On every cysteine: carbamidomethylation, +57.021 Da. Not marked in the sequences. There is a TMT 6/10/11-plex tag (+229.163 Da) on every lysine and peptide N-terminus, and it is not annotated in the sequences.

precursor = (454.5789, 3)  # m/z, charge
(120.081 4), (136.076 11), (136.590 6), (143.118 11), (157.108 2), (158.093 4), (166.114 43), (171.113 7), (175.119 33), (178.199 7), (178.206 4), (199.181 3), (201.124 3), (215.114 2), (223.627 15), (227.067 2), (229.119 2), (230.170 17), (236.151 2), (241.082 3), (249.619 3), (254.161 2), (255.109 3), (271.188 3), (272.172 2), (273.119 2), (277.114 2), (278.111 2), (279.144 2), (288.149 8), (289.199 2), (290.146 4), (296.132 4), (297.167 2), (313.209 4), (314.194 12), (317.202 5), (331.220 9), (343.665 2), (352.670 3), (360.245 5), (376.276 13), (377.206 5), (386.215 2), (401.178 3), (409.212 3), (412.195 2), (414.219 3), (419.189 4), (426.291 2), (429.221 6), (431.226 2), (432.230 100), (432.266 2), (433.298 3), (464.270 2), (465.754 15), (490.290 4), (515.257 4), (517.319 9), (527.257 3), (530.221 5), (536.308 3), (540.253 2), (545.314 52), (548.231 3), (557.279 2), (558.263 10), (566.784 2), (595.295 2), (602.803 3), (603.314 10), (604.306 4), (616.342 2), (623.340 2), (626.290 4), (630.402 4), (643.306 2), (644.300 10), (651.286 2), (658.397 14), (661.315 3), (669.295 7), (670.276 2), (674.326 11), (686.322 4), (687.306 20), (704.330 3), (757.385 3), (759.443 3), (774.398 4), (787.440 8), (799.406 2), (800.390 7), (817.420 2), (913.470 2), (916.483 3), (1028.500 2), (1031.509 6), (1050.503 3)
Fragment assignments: y1-H2O at 157.108 | y1-NH3 at 158.093 | y2++ at 166.114 | y1 at 175.119 | int(DL-CO) at 201.124 | y3-NH3++ at 215.114 | y3++ at 223.627 | int(DL) at 229.119 | tag ion at 230.170 | y4-H2O++ at 279.144 | y4++ at 288.149 | y2-H2O at 313.209 | y2-NH3 at 314.194 | b1 at 317.202 | y2 at 331.220 | y5-H2O++ at 343.665 | y5++ at 352.670 | int(EDR) at 401.178 | y6++ at 409.212 | b2-H2O at 414.219 | y3-NH3 at 429.221 | b2 at 432.230 | y7++ at 465.754 | a3 at 517.319 | int(EEDR) at 530.221 | b3 at 545.314 | y4-H2O at 557.279 | y4-NH3 at 558.263 | a4 at 630.402 | b4 at 658.397 | y5-H2O at 686.322 | y5-NH3 at 687.306 | y5 at 704.330 | a5 at 759.443 | b5 at 787.440 | y6-H2O at 799.406 | y6-NH3 at 800.390 | y6 at 817.420 | y7-NH3 at 913.470 | b6 at 916.483 | y8-NH3 at 1028.500 | b7 at 1031.509
Peptide candidates:
1. SDLLEEDRR (near certain, 99%)
Mods: only the fixed ones
Calculated monoisotopic mass: 1360.7149 Da
Error: -0.1 ppm
Matched intensity: 67%
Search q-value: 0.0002
Protein match: Ras-related protein Rab-24 (Rab24, P35290)
Protein positions: 122-130
Stretches of unproven order: none

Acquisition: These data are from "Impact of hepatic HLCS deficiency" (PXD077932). Species: Mus musculus. The sample: run type: fraction series; material: liver; genotype: Hlcs floxed; time: 24 h fasted; tmt mix: eGFP-injected control and iCre-injected Hlcs liver knockout; fraction: 7. Digestion: trypsin. Spectra were recorded on Orbitrap Fusion Lumos using HCD fragmentation.